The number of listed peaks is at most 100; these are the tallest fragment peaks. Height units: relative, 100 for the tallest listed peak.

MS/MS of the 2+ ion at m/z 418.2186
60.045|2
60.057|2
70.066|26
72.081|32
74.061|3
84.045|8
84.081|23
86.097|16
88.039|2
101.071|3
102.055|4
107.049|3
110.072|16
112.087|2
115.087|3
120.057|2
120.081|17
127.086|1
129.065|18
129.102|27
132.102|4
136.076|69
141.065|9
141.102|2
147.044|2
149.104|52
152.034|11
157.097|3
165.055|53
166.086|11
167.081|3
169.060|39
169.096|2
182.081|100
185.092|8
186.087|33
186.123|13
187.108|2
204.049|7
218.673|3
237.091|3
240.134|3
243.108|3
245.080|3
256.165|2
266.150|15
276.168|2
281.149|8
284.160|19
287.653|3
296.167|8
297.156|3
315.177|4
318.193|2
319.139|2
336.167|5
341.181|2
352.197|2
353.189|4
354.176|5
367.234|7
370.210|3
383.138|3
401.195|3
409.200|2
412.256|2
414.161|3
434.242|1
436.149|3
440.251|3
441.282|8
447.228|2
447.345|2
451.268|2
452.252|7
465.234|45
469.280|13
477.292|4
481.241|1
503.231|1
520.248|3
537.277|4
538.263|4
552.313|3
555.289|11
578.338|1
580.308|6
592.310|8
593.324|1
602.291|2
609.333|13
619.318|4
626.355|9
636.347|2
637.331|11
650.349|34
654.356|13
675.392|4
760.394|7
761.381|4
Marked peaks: 60.045 (immonium S), 70.066 (immonium P), 72.081 (immonium V), 84.045 (immonium Q-NH3), 84.081 (immonium K-NH3), 101.071 (immonium Q), 136.076 (immonium Y), 157.097 (int. PS-CO), 167.081 (int. PS-H2O), 169.060 (b2-NH3), 169.096 (int. SV-H2O), 182.081 (y1), 185.092 (int. PS), 186.087 (b2), 186.123 (int. GK), 187.108 (int. SV), 243.108 (b3), 266.150 (int. PSV-H2O), 281.149 (y2), 284.160 (int. PSV), 353.189 (b4-H2O), 354.176 (b4-NH3), 370.210 (int. GKPS), 412.256 (int. KPSV), 447.228 (y4-H2O), 465.234 (y4), 537.277 (b6-H2O), 538.263 (b6-NH3), 555.289 (b6), 593.324 (y5), 636.347 (b7-H2O), 637.331 (b7-NH3), 650.349 (y6), 654.356 (b7), 760.394 (y7-H2O), 761.381 (y7-NH3)
Putative peptide: GQGKPSVY
Conf.: near certain, 99%
Monoisotopic mass: 834.4236 Da; Mass error: -1.1 ppm; Backbone bonds with an ion: 5 of 7; Organism: Homo sapiens

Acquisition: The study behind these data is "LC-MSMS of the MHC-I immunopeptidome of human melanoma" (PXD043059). Source species: Homo sapiens. Experimental condition: extract: MHC class I immunoprecipitated peptides. Protease: none. Instrument used: orbitrap.